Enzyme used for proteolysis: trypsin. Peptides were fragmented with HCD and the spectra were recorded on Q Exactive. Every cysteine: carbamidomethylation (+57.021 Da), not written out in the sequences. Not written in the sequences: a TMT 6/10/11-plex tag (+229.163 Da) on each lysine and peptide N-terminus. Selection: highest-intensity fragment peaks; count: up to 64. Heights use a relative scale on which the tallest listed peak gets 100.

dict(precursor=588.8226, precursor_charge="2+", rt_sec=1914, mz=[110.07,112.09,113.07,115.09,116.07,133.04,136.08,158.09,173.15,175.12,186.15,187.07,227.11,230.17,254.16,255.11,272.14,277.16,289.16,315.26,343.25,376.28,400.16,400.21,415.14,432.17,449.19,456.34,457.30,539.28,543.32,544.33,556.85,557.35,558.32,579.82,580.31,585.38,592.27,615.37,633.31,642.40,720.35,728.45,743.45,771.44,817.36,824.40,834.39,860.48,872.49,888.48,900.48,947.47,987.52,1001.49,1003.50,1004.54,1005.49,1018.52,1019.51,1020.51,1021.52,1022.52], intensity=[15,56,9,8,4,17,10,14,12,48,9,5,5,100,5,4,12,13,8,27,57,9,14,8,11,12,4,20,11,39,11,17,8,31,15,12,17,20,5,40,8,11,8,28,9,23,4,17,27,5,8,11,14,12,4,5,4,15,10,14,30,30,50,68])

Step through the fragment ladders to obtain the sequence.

Precursor record: m/z 588.8226 | charge 2+ | neutral mass 1175.631 Da.

y-ion ladder, read starting at the C-terminus, from H2O plus a proton (19.018):
y1 175.12: +156.10 = R
y2 289.16: +114.04 = N
y3 449.19: +160.03 = C(+57.02)
y5 633.31: +184.12 = a gap (could be A + L/I, in either order)
y6 720.35: +87.04 = S
y7 834.39: +114.04 = N
End of the y ladder to MH+: 342.25 = L/I with the terminal +229.16

The b-ion series, read from the N-terminus, with a start of 1.007 (one proton):
b1 343.25: +342.24 = L/I with the terminal +229.16
b2 457.30: +114.05 = N
b3 544.33: +87.03 = S
b4 615.37: +71.04 = A
b5 728.45: +113.08 = L/I
b6 888.48: +160.03 = C(+57.02)
Subtract the last b ion from the whole peptide (MH+, less water): 270.15 = a gap (could be N + R, in either order)

Match = LNSALCNR, mass (calc.) = 1175.628 Da. These steps cannot tell L from I.

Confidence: firm
What each peak is: {"112.09": "immonium R-NH3", "133.04": "immonium C(cam)", "158.09": "y1-NH3", "175.12": "y1", "230.17": "tag ion", "272.14": "y2-NH3", "289.16": "y2", "315.26": "a1", "343.25": "b1", "432.17": "y3-NH3", "449.19": "y3", "457.30": "b2", "544.33": "b3", "579.82": "precursor-H2O++", "580.31": "precursor-NH3++", "615.37": "b4", "633.31": "y5", "720.35": "y6", "728.45": "b5", "817.36": "y7-NH3", "834.39": "y7", "860.48": "a6", "888.48": "b6"}